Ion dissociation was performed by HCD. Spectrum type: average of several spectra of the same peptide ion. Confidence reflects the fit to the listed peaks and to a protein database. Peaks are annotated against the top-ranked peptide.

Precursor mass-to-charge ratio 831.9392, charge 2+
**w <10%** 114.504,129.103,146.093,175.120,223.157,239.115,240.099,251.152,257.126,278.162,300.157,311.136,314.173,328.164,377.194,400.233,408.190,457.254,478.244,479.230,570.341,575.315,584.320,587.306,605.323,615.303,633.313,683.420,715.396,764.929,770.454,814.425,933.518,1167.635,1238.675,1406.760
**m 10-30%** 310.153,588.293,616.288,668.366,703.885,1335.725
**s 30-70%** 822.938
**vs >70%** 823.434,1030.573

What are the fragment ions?
175.12	y1
239.12	b2-18
240.10	b2-17
257.13	b2
310.15	b3-18
311.14	b3-17
328.16	b3
377.19	int APAH
400.23	y3
408.19	b4-17
457.25	y4
478.24	b5-18
479.23	b5-17
570.34	y5
575.32	y10-18^2
584.32	y10^2
605.32	a6
615.30	b6-18
616.29	b6-17
633.31	b6
668.37	y12^2
683.42	y6
703.89	y13^2
770.45	y7
822.94	parent-18^2
823.43	parent-17^2
933.52	y8
1030.57	y9
1167.64	y10
1238.68	y11
1335.73	y12
1406.76	y13

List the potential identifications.
1. QQAPAHPYSLLGPQR [very high, 99%]

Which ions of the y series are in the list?
y1, y3, y4, y5, y6, y7, y8, y9, y10, y11, y12 and y13.

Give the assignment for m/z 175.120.
Ion: y1. m/z: 175.120. Corresponds to the last residue (R), charge 1+.